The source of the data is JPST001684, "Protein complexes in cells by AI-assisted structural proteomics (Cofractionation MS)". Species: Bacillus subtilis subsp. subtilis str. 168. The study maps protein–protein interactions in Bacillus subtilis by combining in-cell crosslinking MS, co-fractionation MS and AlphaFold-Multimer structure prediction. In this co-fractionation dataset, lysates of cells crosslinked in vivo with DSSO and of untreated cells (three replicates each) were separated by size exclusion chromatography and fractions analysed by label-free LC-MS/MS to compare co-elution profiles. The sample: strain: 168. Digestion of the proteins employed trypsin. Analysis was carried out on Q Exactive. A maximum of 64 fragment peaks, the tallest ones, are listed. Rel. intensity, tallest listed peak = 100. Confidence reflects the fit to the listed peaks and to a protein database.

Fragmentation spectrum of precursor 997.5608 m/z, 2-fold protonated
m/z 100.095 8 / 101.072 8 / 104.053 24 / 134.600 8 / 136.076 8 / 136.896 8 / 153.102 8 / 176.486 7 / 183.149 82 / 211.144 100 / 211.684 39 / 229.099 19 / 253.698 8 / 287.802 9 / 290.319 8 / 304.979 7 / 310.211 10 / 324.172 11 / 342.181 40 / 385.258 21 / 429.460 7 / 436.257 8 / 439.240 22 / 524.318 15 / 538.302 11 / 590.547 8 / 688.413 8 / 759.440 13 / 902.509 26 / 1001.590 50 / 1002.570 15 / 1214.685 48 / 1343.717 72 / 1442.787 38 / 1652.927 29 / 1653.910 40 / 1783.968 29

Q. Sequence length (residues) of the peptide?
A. 18 residues long.

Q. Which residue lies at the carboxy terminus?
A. Arginine, symbol R.

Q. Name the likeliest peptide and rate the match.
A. LPMPIVENVVE(me)AFGVLPR - 90%

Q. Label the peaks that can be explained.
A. 385.258 y3; 688.413 y6; 759.440 y7; 902.509 y8; 1001.590 y9; 1214.685 y11; 1343.717 y12; 1442.787 y13; 1652.927 y15; 1783.968 y16; 211.144 b2; 342.181 b3; 439.240 b4; 524.318 y5-NH3; 324.172 b3-H2O; 183.149 a2; 229.099 int PM; 310.211 int PIV; 538.302 int PMPIV; 104.053 Imm-M